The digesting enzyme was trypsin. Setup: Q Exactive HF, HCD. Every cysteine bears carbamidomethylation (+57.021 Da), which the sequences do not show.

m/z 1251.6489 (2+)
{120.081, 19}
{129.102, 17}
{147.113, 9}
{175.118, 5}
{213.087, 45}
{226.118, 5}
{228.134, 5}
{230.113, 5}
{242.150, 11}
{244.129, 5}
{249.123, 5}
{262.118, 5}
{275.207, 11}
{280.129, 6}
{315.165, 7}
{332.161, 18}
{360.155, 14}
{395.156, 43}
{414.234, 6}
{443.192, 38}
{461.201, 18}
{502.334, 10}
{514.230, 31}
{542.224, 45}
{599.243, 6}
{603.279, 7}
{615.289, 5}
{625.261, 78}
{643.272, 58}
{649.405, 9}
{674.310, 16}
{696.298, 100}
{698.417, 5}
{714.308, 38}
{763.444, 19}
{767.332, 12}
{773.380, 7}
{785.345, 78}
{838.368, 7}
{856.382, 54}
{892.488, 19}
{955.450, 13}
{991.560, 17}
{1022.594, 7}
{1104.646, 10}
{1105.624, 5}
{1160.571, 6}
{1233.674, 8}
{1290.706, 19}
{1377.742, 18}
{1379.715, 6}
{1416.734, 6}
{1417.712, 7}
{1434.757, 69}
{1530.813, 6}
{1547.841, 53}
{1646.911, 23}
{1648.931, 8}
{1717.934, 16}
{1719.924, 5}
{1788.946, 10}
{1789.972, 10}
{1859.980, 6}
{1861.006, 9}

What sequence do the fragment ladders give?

The precursor at m/z 1251.6489, charge 2+, has a neutral mass of 2501.283 Da.

y fragments, read from the C-terminus, starting with one water and one proton (19.018):
y1 147.113: +128.095 = K
y2 275.207: +128.094 = K
y4 502.334: +227.127 = maybe A + R, or L/I + N, or Q + V; order not shown
y5 649.405: +147.071 = F
y6 763.444: +114.039 = N
y7 892.488: +129.044 = E
y8 991.560: +99.072 = V
y9 1104.646: +113.086 = L/I
y10 1233.674: +129.028 = E
y11 1290.706: +57.032 = G
y12 1377.742: +87.036 = S
y13 1434.757: +57.015 = G
y14 1547.841: +113.084 = L/I
y15 1646.911: +99.070 = V
y16 1717.934: +71.023 = A
MH+ - last y ion: 784.36 = an unread stretch

b ladder, starting at 1.007 for a proton, read from the N-terminus:
b 280.129: +279.122 = an unread stretch
b 395.156: +115.027 = D
b 542.224: +147.068 = F
b 643.272: +101.048 = T
b 714.308: +71.036 = A
b 785.345: +71.037 = A
b 856.382: +71.037 = A
b 955.450: +99.068 = V

From these steps alone: [279.122]DFTAAAVLGSGELVENF[227.127]KK. Read L as L or I.

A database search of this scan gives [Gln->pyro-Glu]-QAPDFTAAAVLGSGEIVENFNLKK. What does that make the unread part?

The gap of 279.122 is [Gln->pyro-Glu]-QAP, calculated 279.122.
The gap of 227.127 is NL, calculated 227.127.
Total: 2501.280 Da calculated, 2501.283 Da from the precursor.

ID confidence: 0.99
Peaks accounted for:
696.298	b7-H2O
625.261	b6-H2O
785.345	b8
1434.757	y13
643.272	b6
856.382	b9
1547.841	y14
542.224	b5
213.087	internal-PD
395.156	b4
714.308	b7
514.230	a5
1646.911	y15
892.488	y7
1290.706	y11
763.444	y6
120.081	immonium F
1377.742	y12
461.201	internal-PDFT
991.560	y8
129.102	y1-H2O
1717.934	y16
360.155	internal-PDF
955.450	b10
767.332	b8-H2O
242.150	internal-AAV
275.207	y2
1104.646	y9
502.334	y4
147.113	y1
649.405	y5
1233.674	y10
838.368	b9-H2O
603.279	internal-PDFTAA
315.165	internal-TAAA
1416.734	y13-H2O
1530.813	y14-NH3
280.129	b3
226.118	internal-TAA-H2O
244.129	internal-TAA
262.118	b3-H2O
228.134	internal-NL
249.123	internal-FT